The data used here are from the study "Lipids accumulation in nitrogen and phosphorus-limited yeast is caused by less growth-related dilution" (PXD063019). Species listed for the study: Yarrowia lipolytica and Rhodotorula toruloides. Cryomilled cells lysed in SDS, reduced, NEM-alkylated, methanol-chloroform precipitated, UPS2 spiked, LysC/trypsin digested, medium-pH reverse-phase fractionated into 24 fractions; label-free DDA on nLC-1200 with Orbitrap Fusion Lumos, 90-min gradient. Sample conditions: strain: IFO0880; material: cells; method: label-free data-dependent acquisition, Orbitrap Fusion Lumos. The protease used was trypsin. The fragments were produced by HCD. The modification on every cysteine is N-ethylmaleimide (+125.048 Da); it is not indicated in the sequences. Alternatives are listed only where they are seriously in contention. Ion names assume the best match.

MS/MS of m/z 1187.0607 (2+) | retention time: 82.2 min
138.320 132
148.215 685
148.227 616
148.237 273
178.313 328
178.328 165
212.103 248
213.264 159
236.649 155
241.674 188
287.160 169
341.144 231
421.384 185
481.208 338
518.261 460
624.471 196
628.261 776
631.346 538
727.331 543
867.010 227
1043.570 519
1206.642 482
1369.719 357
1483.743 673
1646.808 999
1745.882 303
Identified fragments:
- y4, 518.261
- y5, 631.346
- y9, 1043.570
- y10, 1206.642
- y11, 1369.719
- y12, 1483.743
- y13, 1646.808
- y14, 1745.882
- b2, 212.103
- b3, 341.144
- b6, 628.261
- b7, 727.331
- b5-H2O, 481.208
Best hit: NPESAEVYNYYGELLLDQQK (confidence 0.99)
Mods: none | Elemental formula: C106H157N25O37 | Calculated monoisotopic mass: 2372.1172 Da | Bonds covered: 10 of 19 | Neutral mass: 2372.107 Da